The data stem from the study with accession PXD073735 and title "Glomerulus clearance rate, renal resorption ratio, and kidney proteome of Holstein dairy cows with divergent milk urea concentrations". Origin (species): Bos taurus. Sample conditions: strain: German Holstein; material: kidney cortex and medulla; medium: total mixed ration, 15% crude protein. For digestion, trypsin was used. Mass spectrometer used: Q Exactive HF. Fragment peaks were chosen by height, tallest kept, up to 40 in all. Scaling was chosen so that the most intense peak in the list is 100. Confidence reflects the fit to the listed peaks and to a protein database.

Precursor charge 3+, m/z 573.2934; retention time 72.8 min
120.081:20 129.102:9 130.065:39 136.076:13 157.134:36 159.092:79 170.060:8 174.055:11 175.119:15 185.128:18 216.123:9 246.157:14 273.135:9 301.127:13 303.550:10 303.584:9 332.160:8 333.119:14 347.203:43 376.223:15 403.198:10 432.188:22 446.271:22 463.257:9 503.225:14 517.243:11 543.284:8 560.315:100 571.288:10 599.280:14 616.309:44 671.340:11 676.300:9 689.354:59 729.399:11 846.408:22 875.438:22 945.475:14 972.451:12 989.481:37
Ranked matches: {"AIW[+31.9898]NVINWENVTAR": 0.90}
Modified residues: dioxidation on W3
Calculated monoisotopic mass: 1716.8584 Da
Bond coverage: 12 of 13
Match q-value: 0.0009
Protein match: Superoxide dismutase [Mn], mitochondrial (SOD2, P41976)
Position in protein: 203-216
Measured neutral mass: 1716.858 Da
Order taken from the database: A1-I2
Peak assignments:
157.13 → a2
159.09 → imm. W
175.12 → y1
185.13 → b2
246.16 → y2
273.14 → internal-NW-CO
301.13 → internal-NW
332.16 → internal-IW[+31.9898]
333.12 → internal-W[+31.9898]N
347.20 → y3
403.20 → b3
432.19 → internal-W[+31.9898]NV
446.27 → y4
517.24 → b4
543.28 → y5-NH3
560.32 → y5
599.28 → b5-NH3
616.31 → b5
671.34 → y6-H2O
689.35 → y6
729.40 → b6
875.44 → y7
972.45 → y8-NH3
989.48 → y8